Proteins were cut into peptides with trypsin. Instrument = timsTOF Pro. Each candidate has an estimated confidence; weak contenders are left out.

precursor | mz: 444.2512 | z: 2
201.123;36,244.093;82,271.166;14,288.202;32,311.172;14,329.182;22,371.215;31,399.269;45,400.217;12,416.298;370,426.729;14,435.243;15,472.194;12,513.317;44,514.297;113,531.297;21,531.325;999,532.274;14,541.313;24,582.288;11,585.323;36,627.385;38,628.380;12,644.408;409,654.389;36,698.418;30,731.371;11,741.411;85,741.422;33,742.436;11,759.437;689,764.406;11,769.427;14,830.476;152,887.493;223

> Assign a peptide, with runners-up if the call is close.
GADIDKLR
Confidence: 0.99

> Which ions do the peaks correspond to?
288.202 y2 +LR, 416.298 y3 +K, 531.325 y4 +D, 644.408 y5 +I, 759.437 y6 +D, 830.476 y7 +A, 244.093 b3 +GAD, 399.269 y3-NH3, 513.317 y4-H2O, 514.297 y4-NH3, 627.385 y5-NH3, 741.422 y6-H2O, 371.215 y6-H2O++, 582.288 b6-H2O, 435.243 parent-H2O++, 887.493 parent

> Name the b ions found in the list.
b3.

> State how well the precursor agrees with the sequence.
Error in ppm: +0.7 (calculated m/z 444.2509).